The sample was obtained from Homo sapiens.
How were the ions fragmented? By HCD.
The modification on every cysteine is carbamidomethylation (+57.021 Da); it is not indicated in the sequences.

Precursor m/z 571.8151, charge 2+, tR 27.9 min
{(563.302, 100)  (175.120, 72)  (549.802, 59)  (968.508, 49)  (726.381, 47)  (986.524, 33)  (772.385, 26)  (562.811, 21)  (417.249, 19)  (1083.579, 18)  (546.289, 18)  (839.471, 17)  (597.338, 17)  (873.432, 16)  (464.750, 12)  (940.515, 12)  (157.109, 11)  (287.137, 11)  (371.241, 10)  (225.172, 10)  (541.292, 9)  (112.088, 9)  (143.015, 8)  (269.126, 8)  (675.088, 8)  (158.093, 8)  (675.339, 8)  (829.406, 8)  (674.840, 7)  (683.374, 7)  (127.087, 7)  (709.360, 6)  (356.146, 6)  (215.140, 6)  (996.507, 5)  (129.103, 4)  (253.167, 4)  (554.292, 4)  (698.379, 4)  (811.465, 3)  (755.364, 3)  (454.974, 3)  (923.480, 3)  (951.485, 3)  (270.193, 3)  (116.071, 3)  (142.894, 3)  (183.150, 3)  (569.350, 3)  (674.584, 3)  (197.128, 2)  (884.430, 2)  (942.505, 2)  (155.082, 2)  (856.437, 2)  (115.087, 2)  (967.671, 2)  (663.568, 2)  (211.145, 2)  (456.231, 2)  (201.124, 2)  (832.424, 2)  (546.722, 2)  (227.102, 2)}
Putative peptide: RLTPEEIER
ID confidence: 90%
Not ruled out: RLTPEELER [10%]
Modifications: none
Elemental formula: C48H83N15O17
Theoretical neutral mass: 1141.6091 Da
Error: +5.7 ppm
Matched intensity: 71%
Bond coverage: 8 of 8
Neutral mass: 1141.616 Da
Identified fragments (best match):
Imm-R-NH3: 112.088
y1-H2O: 157.109
y1-NH3: 158.093
y1: 175.120
int LT-H2O: 197.128
int LT: 215.140
int PE: 227.102
b2-NH3: 253.167
b2: 270.193
y2-NH3: 287.137
int PEE: 356.146
b3: 371.241
y3: 417.249
y4: 546.289
precursor-H2O^2+: 562.811
precursor-NH3^2+: 563.302
b5: 597.338
y5: 675.339
b6-NH3: 709.360
b6: 726.381
y6-NH3: 755.364
y6: 772.385
a7: 811.465
b7: 839.471
y7: 873.432
a8: 940.515
b8-NH3: 951.485
b8: 968.508
y8: 986.524